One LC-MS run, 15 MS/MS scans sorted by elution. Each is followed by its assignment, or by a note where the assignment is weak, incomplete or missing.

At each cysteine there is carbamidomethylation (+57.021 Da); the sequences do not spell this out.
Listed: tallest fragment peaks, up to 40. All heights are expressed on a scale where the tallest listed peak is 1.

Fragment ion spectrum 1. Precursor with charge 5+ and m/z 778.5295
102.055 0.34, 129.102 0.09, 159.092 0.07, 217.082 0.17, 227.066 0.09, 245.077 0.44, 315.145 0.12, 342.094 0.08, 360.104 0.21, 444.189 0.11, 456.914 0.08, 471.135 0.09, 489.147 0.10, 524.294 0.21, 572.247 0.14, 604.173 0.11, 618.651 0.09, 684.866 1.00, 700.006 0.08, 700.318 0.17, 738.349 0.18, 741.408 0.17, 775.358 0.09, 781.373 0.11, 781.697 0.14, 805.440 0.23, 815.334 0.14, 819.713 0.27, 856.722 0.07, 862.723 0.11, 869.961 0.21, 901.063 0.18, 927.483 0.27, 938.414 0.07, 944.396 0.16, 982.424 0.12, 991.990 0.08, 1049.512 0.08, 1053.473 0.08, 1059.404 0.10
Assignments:
y9 2+ 524.294
y12 2+ 684.866
y12 3+ 456.914
y13 2+ 741.408
y14 2+ 805.440
y15 2+ 869.961
y16 2+ 927.483
y16 3+ 618.651
y17 2+ 991.990
y18 2+ 1049.512
y18 3+ 700.006
y19 3+ 738.349
y20 3+ 781.373
y21 3+ 819.713
y22 3+ 862.723
y23 3+ 901.063
y25 3+ 982.424
b2 315.145
b3 444.189
b4 572.247
b6 815.334
b8 1059.404
y1-H2O 129.102
internal DE-CO 217.082
internal DE-H2O 227.066
internal DE 245.077
internal DED-H2O 342.094
internal DED 360.104
internal DEDE 489.147
imm(E) 102.055
imm(W) 159.092
Candidate: WQEQQDEDEDEDEDDEDEQIPSHP(ox)PRRPSHGK (confidence 0.20); alternatively WQEQQDEDEDEDEDDEDEQIPSHPP(ox)RRPSHGK (confidence 0.20); alternatively WQEQQDEDEDEDEDDEDEQIPSHPPRRP(ox)SHGK (confidence 0.20); alternatively WQEQQDEDEDEDEDDEDEQIPSHPPRRPSH(ox)GK (confidence 0.10)
Measured neutral mass: 3887.611 Da

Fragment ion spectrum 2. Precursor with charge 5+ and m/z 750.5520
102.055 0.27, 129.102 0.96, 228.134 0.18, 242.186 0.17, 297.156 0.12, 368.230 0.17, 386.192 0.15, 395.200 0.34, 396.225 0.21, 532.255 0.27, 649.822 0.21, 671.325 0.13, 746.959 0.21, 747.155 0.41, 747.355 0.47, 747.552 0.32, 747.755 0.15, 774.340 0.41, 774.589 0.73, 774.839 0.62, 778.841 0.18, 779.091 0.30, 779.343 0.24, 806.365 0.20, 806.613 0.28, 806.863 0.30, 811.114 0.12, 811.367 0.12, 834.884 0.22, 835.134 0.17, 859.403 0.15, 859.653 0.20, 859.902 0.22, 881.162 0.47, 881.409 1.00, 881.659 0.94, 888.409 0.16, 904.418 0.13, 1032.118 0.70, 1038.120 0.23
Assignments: no ion series assigned
Candidate: unassigned
Measured neutral mass: 3747.724 Da

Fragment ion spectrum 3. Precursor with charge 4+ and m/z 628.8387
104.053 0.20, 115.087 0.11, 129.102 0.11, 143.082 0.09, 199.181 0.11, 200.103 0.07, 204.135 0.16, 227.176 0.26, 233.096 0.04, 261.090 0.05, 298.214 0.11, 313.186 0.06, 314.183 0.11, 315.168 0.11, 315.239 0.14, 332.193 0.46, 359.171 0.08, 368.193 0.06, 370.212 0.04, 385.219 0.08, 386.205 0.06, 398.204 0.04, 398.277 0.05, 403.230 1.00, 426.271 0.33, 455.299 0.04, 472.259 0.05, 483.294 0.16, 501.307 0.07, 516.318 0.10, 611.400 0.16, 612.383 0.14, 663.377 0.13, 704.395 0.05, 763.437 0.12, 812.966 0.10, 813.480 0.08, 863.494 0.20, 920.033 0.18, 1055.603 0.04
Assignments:
y11 2+ 663.377
y13 2+ 763.437
y14 2+ 812.966
y15 2+ 863.494
y16 2+ 920.033
y19 2+ 1055.603
b2 143.082
y1-H2O 129.102
y12-NH3 2+ 704.395
a2 115.087
internal TVPK 426.271
imm(M) 104.053
Candidate: AAMEN(deam)GVLTVTVPKEEDKKPQVK (confidence 0.85)
Molecular formula: C109H186N28O37S
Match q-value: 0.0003
Measured neutral mass: 2511.326 Da

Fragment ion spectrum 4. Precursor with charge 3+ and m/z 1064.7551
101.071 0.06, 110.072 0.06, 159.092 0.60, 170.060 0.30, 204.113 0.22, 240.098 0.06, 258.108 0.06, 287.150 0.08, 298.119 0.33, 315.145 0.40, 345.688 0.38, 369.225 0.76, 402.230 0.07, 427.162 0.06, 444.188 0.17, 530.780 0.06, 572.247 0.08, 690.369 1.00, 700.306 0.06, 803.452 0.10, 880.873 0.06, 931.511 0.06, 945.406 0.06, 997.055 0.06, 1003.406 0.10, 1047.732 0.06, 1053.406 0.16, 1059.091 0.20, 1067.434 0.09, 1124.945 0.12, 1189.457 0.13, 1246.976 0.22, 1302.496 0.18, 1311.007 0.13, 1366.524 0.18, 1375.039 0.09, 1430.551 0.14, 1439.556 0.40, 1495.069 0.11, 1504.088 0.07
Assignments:
y3 369.225
y6 690.369
y6 2+ 345.688
y7 803.452
y7 2+ 402.230
y8 931.511
y9 2+ 530.780
y15 2+ 880.873
y18 2+ 1067.434
y19 2+ 1124.945
y20 2+ 1189.457
y21 2+ 1246.976
y22 2+ 1311.007
y23 2+ 1375.039
y24 2+ 1439.556
b2 315.145
b3 444.188
b4 572.247
b5 700.306
y22-NH3 2+ 1302.496
y23-NH3 2+ 1366.524
y24-H2O 2+ 1430.551
y25-NH3 2+ 1495.069
b2-NH3 298.119
b3-NH3 427.162
a2 287.150
internal QE-H2O 240.098
internal QE 258.108
imm(Q) 101.071
imm(H) 110.072
imm(W) 159.092
Candidate: WQEQQDEDEDED(-h2o)EDDEDEQIPSHPPR (confidence 0.15); alternatively WQEQQDEDEDEDED(-h2o)DEDEQIPSHPPR (confidence 0.15); alternatively WQEQQDEDEDEDEDD(-h2o)EDEQIPSHPPR (confidence 0.15); alternatively WQEQQDEDEDEDEDDED(-h2o)EQIPSHPPR (confidence 0.15)
Measured neutral mass: 3191.243 Da

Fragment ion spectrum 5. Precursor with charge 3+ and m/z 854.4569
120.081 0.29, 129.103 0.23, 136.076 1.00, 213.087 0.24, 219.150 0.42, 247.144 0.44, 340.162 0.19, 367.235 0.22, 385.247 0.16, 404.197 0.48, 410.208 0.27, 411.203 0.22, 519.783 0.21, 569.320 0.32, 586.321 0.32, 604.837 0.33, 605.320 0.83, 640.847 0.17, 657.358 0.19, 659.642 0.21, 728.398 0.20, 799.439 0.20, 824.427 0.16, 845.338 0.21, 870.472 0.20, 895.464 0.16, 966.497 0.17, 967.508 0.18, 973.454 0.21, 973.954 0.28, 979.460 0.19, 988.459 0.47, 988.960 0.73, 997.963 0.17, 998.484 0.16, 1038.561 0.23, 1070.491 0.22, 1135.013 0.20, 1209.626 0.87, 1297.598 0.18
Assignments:
y6 586.321
y7 657.358
y8 728.398
y9 799.439
y10 870.472
y15 1209.626
y15 2+ 605.320
b4 385.247
b13 1038.561
y1-H2O 129.103
b4-H2O 367.235
internal PGGGA 340.162
internal PGGGAA 411.203
Candidate: LATVPSGGGGAVAVAAAPGGGAAAAAPAAEAK via the M+2 peak (confidence 0.90)
Molecular formula: C110H183N33O37
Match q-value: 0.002
Measured neutral mass: 2560.349 Da (M+2 peak)

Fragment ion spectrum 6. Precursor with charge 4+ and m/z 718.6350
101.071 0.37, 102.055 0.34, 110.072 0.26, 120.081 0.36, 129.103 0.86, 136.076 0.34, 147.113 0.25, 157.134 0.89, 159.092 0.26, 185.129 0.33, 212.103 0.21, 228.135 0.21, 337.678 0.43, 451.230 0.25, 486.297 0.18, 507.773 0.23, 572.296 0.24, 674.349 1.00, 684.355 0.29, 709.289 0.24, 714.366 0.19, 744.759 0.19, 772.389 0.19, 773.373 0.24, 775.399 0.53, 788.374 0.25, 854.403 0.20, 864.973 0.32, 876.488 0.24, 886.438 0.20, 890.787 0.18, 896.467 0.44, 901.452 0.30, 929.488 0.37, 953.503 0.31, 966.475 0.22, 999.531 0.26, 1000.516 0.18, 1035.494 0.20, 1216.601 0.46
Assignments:
y1 147.113
y7 674.349
y7 2+ 337.678
y8 775.399
y12 1216.601
y17 2+ 864.973
y18 2+ 929.488
y25 3+ 896.467
b2 185.129
b7 788.374
b8 901.452
b8 2+ 451.230
b9 2+ 507.773
b10 2+ 572.296
b18 2+ 999.531
y1-H2O 129.103
a2 157.134
internal PN 212.103
imm(Q) 101.071
imm(E) 102.055
imm(H) 110.072
Candidate: ALN(deam)DHHVLLEGTLLKPNMVTPGSQSAK (confidence 0.80)
Measured neutral mass: 2870.511 Da

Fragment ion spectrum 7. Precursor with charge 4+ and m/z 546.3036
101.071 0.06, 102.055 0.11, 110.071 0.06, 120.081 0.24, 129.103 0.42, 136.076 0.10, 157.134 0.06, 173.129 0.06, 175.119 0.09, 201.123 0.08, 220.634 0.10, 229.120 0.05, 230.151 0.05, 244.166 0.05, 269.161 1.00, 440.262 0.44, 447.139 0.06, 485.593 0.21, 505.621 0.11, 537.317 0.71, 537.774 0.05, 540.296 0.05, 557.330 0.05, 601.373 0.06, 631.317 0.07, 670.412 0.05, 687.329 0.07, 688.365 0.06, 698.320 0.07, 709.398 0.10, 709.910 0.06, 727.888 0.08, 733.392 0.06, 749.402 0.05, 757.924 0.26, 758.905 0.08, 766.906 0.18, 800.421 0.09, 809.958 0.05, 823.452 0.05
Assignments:
y1 175.119
y4 440.262
y4 2+ 220.634
y5 537.317
y5 2+ 269.161
b2 230.151
b6 687.329
b7 800.421
b11 2+ 631.317
b14 2+ 766.906
b15 2+ 823.452
internal N(deam)L-CO 201.123
internal N(deam)L 229.120
imm(E) 102.055
imm(F) 120.081
Candidate: TKDNN(deam)LLGKFELTGIPPAPR (confidence 0.45); alternatively TKDN(deam)NLLGKFELTGIPPAPR (confidence 0.40)
Measured neutral mass: 2181.185 Da

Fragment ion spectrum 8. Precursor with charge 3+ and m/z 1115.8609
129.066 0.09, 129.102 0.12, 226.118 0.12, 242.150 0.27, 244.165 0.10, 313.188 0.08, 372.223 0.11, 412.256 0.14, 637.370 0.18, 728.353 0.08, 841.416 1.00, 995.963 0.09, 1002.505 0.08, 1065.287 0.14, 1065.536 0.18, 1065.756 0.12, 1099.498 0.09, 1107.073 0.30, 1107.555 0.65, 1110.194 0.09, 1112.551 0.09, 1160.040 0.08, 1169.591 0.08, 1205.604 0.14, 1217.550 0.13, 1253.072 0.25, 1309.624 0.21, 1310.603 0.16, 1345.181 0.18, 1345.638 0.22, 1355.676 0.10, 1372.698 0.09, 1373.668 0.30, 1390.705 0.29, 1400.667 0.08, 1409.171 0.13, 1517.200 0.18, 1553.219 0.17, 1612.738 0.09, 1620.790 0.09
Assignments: no ion series assigned
Candidate: none found
Measured neutral mass: 3344.561 Da

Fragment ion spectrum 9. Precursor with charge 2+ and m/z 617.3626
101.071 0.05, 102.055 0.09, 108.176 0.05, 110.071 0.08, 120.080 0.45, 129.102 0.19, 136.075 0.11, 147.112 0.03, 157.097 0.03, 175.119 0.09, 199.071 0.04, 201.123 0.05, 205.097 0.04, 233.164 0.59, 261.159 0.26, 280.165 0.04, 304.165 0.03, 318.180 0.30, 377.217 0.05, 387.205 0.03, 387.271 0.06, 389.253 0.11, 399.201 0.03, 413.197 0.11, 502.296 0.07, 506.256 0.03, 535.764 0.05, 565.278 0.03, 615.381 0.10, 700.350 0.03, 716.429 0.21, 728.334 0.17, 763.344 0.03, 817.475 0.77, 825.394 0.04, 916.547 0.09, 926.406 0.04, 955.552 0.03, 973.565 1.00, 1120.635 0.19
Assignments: no ion series assigned
Candidate: unassigned
Measured neutral mass: 1232.711 Da

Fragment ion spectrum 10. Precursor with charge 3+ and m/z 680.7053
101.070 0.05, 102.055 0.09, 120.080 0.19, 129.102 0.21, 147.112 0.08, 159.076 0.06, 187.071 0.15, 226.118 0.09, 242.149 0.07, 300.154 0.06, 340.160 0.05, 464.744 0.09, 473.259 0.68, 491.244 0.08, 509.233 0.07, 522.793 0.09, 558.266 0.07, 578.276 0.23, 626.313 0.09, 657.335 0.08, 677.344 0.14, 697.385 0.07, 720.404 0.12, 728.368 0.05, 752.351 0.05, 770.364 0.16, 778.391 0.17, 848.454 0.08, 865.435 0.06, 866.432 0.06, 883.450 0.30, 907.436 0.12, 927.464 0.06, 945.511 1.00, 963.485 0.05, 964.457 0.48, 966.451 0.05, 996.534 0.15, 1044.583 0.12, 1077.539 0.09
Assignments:
y1 147.112
y7 720.404
y8 848.454
y9 945.511
y9 2+ 473.259
y10 1044.583
y10 2+ 522.793
b2 187.071
b3 300.154
b8 770.364
b9 883.450
b10 996.534
y1-H2O 129.102
y9-NH3 2+ 464.744
b8-H2O 752.351
b9-H2O 865.435
a2 159.076
internal PQ 226.118
internal LQ 242.149
internal PQN 340.160
internal PQNFA 558.266
internal PQNFAV 657.335
imm(Q) 101.070
imm(E) 102.055
imm(F) 120.080
b9-H2O iso1 866.432
Candidate: GELQEGGVLIVPQNFAVAAK (confidence 0.90)
Molecular formula: C92H150N24O28
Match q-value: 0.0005
Measured neutral mass: 2039.094 Da

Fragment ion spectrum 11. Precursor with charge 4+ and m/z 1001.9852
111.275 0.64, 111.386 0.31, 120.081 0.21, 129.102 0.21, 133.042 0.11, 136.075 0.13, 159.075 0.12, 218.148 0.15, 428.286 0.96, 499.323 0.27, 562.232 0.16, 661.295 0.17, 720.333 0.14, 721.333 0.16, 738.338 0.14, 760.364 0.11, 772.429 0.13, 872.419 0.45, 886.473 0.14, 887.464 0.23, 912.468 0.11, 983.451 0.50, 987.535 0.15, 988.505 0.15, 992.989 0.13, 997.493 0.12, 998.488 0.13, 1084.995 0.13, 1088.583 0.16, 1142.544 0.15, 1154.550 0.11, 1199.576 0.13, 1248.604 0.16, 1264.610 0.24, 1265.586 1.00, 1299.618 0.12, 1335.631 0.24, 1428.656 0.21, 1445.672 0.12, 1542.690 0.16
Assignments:
y2 218.148
y4 428.286
y5 499.323
y7 772.429
y8 886.473
y9 987.535
y10 1088.583
y11 1248.604
y12 1335.631
b5 562.232
b6 661.295
b7 760.364
b20 2+ 1142.544
b23 2+ 1299.618
y1-H2O 129.102
a2 159.075
p-NH3 4+ 997.493
imm(F) 120.081
imm(C(cam)) 133.042
imm(Y) 136.075
Candidate: DAPMFVVGVNEHEYKPELDIISNASCTTNCLAPLAK via the M+1 peak (confidence 0.60); alternatively DAPMFVVGVNEHEYKPELDIISN(deam)ASCTTNCLAPLAK (confidence 0.10); alternatively DAPMFVVGVN(deam)EHEYKPELDIISNASCTTNCLAPLAK (confidence 0.10)
Measured neutral mass: 4003.912 Da (M+1 peak)

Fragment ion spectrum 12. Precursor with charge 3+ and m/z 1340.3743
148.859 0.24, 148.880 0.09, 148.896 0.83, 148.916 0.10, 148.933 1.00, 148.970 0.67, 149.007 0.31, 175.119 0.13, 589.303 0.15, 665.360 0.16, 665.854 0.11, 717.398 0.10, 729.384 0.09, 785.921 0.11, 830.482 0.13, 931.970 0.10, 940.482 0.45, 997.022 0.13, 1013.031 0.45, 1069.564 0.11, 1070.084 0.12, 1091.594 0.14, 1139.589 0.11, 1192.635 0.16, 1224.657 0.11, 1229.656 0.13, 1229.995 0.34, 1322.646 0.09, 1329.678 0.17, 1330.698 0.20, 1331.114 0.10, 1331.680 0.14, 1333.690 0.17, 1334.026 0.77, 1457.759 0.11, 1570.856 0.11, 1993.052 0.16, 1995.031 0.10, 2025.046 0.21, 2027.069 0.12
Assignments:
y1 175.119
y5 589.303
y6 717.398
y7 830.482
y9 1091.594
y10 1192.635
y11 1329.678
y11 2+ 665.360
y12 1457.759
y12 2+ 729.384
y13 1570.856
y13 2+ 785.921
y17 2025.046
y17 2+ 1013.031
y18 2+ 1069.564
y34 3+ 1229.656
b11 1139.589
b19 2+ 940.482
b20 1993.052
b20 2+ 997.022
b19-NH3 2+ 931.970
p-H2O 3+ 1333.690
p-NH3 3+ 1334.026
y34 3+ iso1 1229.995
Candidate: TNDRPSIGNLAGANSLLNALPEEVIQHTFNLKSQQAR via the M+2 peak (confidence 0.90)
Molecular formula: C172H282N54O57
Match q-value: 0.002
Measured neutral mass: 4018.101 Da (M+2 peak)

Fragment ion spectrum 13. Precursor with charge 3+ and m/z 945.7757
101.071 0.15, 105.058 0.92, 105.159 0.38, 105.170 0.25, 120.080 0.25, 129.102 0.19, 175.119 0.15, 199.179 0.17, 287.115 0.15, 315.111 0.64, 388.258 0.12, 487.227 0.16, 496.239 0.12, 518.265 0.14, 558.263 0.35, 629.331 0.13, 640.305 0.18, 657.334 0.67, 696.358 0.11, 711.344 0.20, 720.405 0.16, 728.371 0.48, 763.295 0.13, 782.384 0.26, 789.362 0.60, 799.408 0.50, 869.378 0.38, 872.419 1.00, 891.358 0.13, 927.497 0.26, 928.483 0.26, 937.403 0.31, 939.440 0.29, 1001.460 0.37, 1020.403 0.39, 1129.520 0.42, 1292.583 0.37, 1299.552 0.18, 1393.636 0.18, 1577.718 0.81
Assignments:
y4 496.239
y6 696.358
y9 939.440
y13 1299.552
y1-H2O 129.102
a2 199.179
imm(Q) 101.071
imm(F) 120.080
Candidate: IIPSFMLQGGDFTQGN(deam)GMGGESIYGEK via the M+1 peak (confidence 0.60)
Measured neutral mass: 2834.305 Da (M+1 peak)

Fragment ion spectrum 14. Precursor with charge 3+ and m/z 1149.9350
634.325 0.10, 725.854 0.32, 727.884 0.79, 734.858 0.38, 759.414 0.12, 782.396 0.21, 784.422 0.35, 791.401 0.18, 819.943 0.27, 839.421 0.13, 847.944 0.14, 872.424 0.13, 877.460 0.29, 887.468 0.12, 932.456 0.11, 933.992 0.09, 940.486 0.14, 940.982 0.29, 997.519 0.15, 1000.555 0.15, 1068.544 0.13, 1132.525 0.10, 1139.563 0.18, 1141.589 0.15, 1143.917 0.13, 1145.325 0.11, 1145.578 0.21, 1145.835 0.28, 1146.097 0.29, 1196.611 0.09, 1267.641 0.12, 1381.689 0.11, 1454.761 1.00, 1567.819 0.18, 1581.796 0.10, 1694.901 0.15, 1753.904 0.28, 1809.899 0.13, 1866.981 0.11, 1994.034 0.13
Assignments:
y6 759.414
y7 887.468
y8 1000.555
y12 1454.761
y12 2+ 727.884
y13 1567.819
y13 2+ 784.422
y14 2+ 819.943
y15 1753.904
y15 2+ 877.460
y16 1866.981
y16 2+ 933.992
b10 1068.544
b11 1139.563
b12 1196.611
b13 1267.641
b13 2+ 634.325
b14 1381.689
b15 2+ 734.858
b16 1581.796
b16 2+ 791.401
b17 1694.901
b17 2+ 847.944
b18 1809.899
b19 2+ 940.982
b20 1994.034
b20 2+ 997.519
y21-H2O 2+ 1146.097
b15-H2O 2+ 725.854
b16-H2O 2+ 782.396
b17-NH3 2+ 839.421
b19-NH3 2+ 932.456
p-H2O 3+ 1143.917
Candidate: TNDRPSIGNLAGANSLLN(deam)ALPEEVIQHTFNLK (confidence 0.90)
Molecular formula: C150H243N43O50
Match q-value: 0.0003
Measured neutral mass: 3446.783 Da

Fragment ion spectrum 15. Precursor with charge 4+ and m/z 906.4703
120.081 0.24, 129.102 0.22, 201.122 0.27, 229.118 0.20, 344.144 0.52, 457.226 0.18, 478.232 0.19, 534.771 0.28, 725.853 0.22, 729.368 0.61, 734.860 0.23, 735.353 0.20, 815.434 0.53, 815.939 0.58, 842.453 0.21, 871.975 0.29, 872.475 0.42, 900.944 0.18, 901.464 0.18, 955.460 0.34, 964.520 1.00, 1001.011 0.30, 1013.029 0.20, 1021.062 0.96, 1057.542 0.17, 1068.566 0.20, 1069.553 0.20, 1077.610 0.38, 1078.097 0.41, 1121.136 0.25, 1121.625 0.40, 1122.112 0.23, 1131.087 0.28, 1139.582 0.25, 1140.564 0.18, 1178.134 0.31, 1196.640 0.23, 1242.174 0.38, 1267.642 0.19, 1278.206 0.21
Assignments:
y13 2+ 815.434
y14 2+ 871.975
y16 2+ 964.520
y17 2+ 1021.062
y18 2+ 1077.610
y19 2+ 1121.136
y20 2+ 1178.134
y22 2+ 1242.174
b9 955.460
b9 2+ 478.232
b10 2+ 534.771
b11 1139.582
b13 1267.642
b15 2+ 734.860
b15-H2O 2+ 725.853
internal SI 201.122
internal EV 229.118
imm(F) 120.081
y13 2+ iso1 815.939
y14 2+ iso1 872.475
Candidate: TNDRPSIGNLAGANSLLNALPEEVIQQTFNLRR via the M+1 peak (confidence 0.85)
Molecular formula: C155H257N49O51
Measured neutral mass: 3621.852 Da (M+1 peak)

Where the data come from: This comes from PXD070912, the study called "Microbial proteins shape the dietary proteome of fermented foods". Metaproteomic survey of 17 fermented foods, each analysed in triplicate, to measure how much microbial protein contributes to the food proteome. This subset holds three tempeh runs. Conditions of this sample: material: tempeh; extract: SDS lysate, S-Trap tryptic peptides. Peptides were produced with trypsin as the protease. Setup: Orbitrap Exploris 480, HCD.